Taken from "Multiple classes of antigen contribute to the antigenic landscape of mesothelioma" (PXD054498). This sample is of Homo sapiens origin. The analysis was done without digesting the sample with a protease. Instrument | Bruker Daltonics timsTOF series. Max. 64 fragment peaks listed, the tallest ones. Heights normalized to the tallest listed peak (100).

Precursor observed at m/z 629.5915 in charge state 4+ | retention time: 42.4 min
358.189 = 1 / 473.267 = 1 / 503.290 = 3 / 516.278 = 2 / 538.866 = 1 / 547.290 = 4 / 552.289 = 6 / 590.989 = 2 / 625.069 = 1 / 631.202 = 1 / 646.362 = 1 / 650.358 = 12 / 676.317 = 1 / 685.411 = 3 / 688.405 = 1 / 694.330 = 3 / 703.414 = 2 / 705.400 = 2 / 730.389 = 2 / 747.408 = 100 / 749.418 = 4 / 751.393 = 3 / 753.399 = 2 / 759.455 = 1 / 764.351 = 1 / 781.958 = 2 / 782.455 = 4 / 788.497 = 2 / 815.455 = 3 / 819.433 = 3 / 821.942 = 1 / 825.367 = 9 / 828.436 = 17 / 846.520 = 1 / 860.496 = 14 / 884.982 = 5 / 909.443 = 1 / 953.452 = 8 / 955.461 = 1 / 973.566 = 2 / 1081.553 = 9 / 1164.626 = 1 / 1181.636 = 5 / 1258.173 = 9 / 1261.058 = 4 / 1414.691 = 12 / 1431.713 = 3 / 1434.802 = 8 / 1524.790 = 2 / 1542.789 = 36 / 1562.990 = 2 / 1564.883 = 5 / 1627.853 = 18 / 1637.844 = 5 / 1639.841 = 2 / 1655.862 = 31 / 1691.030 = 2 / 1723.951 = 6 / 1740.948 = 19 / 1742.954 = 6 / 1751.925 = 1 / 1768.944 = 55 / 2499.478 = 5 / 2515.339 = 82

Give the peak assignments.
503.29  y(4)
650.36  y(5)
676.32  b(5)-H2O
694.33  b(5)
730.39  y(6)-NH3
747.41  y(6)
753.40  y(18)^3
781.96  y(13)^2
819.43  b(13)-H2O^2
825.37  b(6)
828.44  b(13)^2
860.50  y(7)
884.98  b(14)^2
953.45  b(7)
973.57  y(8)
1081.55  b(8)
1258.17  p^2
1414.69  b(11)
1434.80  y(12)
1524.79  b(12)-H2O
1542.79  b(12)
1627.85  a(13)
1637.84  b(13)-H2O
1655.86  b(13)
1740.95  a(14)
1751.93  b(14)-NH3
1768.94  b(14)
2515.34  p

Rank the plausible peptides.
TRWYSMKKTTMKIIPFNRLT
Match confidence: 0.99
Also possible: none found

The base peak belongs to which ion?
The peak at m/z 747.408 is the ion y(6), which here means the last 6 residues (PFNRLT), charge 1+.

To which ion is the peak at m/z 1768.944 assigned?
At m/z 1768.944: b(14), corresponding to the first 14 residues (TRWYSMKKTTMKII), charge 1+.

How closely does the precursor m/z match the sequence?
m/z calculated: 629.5974. Resulting error: -9.3 ppm.

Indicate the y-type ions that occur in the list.
y4, y5, y6, y7, y8, y12, y13 and y18.